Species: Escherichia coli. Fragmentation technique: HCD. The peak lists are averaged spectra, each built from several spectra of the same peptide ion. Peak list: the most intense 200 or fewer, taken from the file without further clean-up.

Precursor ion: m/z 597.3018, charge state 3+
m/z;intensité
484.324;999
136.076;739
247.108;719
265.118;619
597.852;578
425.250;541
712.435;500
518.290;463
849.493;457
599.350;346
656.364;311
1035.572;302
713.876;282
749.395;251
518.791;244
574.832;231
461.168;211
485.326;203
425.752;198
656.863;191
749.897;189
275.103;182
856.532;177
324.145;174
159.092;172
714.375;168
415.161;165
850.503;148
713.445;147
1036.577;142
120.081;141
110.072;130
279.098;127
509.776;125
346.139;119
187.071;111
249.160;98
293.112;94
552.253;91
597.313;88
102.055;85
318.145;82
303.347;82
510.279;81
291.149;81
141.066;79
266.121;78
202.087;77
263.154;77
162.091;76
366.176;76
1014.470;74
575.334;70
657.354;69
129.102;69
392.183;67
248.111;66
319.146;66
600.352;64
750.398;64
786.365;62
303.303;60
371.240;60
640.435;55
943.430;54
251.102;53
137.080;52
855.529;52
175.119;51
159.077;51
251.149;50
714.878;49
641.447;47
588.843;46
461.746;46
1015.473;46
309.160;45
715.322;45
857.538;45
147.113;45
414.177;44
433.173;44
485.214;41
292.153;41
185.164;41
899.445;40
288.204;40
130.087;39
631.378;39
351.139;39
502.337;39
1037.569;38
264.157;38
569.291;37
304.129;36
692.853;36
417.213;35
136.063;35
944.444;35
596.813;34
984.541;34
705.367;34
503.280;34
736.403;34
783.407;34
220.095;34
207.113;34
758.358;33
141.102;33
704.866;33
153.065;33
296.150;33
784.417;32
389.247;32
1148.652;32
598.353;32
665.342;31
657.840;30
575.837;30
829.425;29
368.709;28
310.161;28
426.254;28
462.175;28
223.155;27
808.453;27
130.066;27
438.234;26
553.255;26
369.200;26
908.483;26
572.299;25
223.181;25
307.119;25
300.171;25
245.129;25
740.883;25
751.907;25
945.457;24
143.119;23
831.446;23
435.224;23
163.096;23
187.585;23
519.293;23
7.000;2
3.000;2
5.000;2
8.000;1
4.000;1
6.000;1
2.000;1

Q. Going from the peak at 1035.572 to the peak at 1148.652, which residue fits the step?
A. A difference of 113.080 is observed; it matches leucine or isoleucine (L/I), residue mass 113.084.

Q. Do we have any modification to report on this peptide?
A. No modification to report.

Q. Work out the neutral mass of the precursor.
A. The value is 1788.884 Da, the product of (m/z − 1.00728) and 3.

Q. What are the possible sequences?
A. EYADYIWHIDPVRL (99%)

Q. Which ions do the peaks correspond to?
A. 288.204 (y2), 484.324 (y4), 599.350 (y5), 712.435 (y6), 849.493 (y7), 425.250 (y7^2), 1035.572 (y8), 518.290 (y8^2), 1148.652 (y9), 574.832 (y9^2), 656.364 (y10^2), 713.876 (y11^2), 749.395 (y12^2), 293.112 (b2), 509.776 (y8-NH3^2), 704.866 (y11-H2O^2), 705.367 (y11-NH3^2), 740.883 (y12-NH3^2), 275.103 (b2-H2O), 346.139 (b3-H2O), 461.168 (b4-H2O), 102.055 (a1), 265.118 (a2), 159.077 (internal AD-CO), 187.071 (internal AD), 223.155 (internal HI-CO), 251.102 (internal DY-CO), 251.149 (internal HI), 279.098 (internal DY), 296.150 (internal WH-CO), 300.171 (internal IW), 324.145 (internal WH), 366.176 (internal HID), 392.183 (internal DYI), 552.253 (internal WHID), 110.072 (immonium H), 136.076 (immonium Y), 159.092 (immonium W), 137.080 (immonium Y isotope), 266.121 (a2 isotope), 425.752 (y7^2 isotope), 426.254 (y7^2 2nd isotope), 462.175 (b4-H2O isotope), 485.326 (y4 isotope), 510.279 (y8-NH3^2 isotope), 518.791 (y8^2 isotope), 519.293 (y8^2 2nd isotope), 553.255 (internal WHID isotope), 575.334 (y9^2 isotope), 575.837 (y9^2 2nd isotope), 600.352 (y5 isotope), 656.863 (y10^2 isotope), 657.354 (y10^2 2nd isotope), 713.445 (y6 isotope), 714.375 (y11^2 isotope), 714.878 (y11^2 2nd isotope), 749.897 (y12^2 isotope), 750.398 (y12^2 2nd isotope), 850.503 (y7 isotope), 1036.577 (y8 isotope), 1037.569 (y8 2nd isotope)